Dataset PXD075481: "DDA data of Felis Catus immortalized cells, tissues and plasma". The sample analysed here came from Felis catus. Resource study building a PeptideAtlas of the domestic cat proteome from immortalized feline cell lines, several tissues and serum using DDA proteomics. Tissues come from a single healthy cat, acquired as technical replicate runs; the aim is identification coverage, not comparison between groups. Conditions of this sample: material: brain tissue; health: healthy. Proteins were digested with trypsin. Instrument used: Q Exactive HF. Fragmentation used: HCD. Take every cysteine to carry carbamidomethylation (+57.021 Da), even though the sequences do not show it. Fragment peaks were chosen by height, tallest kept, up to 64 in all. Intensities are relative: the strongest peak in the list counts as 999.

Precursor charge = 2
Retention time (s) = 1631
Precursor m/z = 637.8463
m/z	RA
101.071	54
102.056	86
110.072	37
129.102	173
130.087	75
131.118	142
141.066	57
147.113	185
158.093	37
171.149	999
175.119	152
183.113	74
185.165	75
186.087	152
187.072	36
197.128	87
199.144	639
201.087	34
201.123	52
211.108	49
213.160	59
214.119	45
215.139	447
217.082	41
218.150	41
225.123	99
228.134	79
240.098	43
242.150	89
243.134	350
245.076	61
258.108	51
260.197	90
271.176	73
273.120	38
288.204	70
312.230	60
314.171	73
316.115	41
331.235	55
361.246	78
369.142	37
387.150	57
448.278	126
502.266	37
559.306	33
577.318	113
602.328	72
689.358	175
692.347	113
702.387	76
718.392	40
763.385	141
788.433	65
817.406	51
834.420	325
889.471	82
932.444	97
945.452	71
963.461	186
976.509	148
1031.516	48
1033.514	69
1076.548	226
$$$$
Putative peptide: VVLEAADESTLK
ID confidence: near certain, 99%
Modifications: none | Calculated monoisotopic mass: 1273.6765 Da | Precursor mass error: +1.2 ppm | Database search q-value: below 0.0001 | Taxon: Felis catus | Measured neutral mass: 1273.678 Da | Order not shown by the fragments: none
Peak assignments: {"immonium E": 102.056, "y1-H2O": 129.102, "y1-NH3": 130.087, "y1": 147.113, "a2": 171.149, "VL-CO internal": 185.165, "AD internal": 187.072, "TL-H2O internal": 197.128, "b2": 199.144, "EA internal": 201.087, "VL internal": 213.160, "TL internal": 215.139, "ES internal": 217.082, "LE-H2O internal": 225.123, "LE internal": 243.134, "DE internal": 245.076, "AAD internal": 258.108, "y2": 260.197, "b3": 312.230, "LEA internal": 314.171, "ADE internal": 316.115, "y3": 361.246, "EAAD internal": 387.150, "y4": 448.278, "y5-H2O": 559.306, "y5": 577.318, "y6": 692.347, "y7": 763.385, "y8": 834.420, "y9-H2O": 945.452, "y9": 963.461, "y10": 1076.548}